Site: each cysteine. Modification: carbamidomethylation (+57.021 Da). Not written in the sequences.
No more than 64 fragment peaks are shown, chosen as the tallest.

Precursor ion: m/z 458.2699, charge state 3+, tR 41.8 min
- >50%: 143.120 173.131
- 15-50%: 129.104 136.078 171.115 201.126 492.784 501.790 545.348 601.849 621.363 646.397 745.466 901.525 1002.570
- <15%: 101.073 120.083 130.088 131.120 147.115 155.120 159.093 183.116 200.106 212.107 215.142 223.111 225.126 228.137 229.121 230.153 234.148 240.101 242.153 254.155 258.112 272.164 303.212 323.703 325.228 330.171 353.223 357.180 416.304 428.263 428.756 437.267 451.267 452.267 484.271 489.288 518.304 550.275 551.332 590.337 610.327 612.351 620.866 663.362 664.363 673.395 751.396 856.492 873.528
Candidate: GLTVEQVTELRK (prob. 0.99)
Modifications: none | Elemental formula: C59H105N17O20 | Calculated monoisotopic mass: 1371.7722 Da | Mass error: +11.4 ppm | Explained intensity: 73% | Cleavages seen: 9 of 11
Peaks accounted for: 101.073 Q immonium | 129.104 y1-18 | 130.088 y1-17 | 143.120 a2 | 147.115 y1 | 171.115 b2 | 173.131 internal-TV-28 | 183.116 internal-TV-18 | 201.126 internal-TV | 215.142 internal-LT | 228.137 internal-QV | 229.121 internal-VE | 240.101 internal-EQ-18 | 254.155 b3-18 | 258.112 internal-EQ | 272.164 b3 | 323.703 y5^2 | 330.171 internal-TVE | 353.223 b4-18 | 357.180 internal-VEQ | 416.304 y3 | 428.263 y7-18^2 | 428.756 y7-17^2 | 437.267 y7^2 | 452.267 p-18^3 | 492.784 y8-18^2 | 501.790 y8^2 | 545.348 y4 | 601.849 y10^2 | 610.327 b6-18 | 646.397 y5 | 745.466 y6 | 856.492 y7-17 | 873.528 y7 | 1002.570 y8

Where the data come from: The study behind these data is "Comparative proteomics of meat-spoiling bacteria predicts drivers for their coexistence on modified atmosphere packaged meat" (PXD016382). Conditions of this sample: material: bacterial cells; medium: meat simulation medium; time: exponential growth phase. Enzyme: trypsin. Recorded with HCD fragmentation (instrument: Q Exactive HF-X).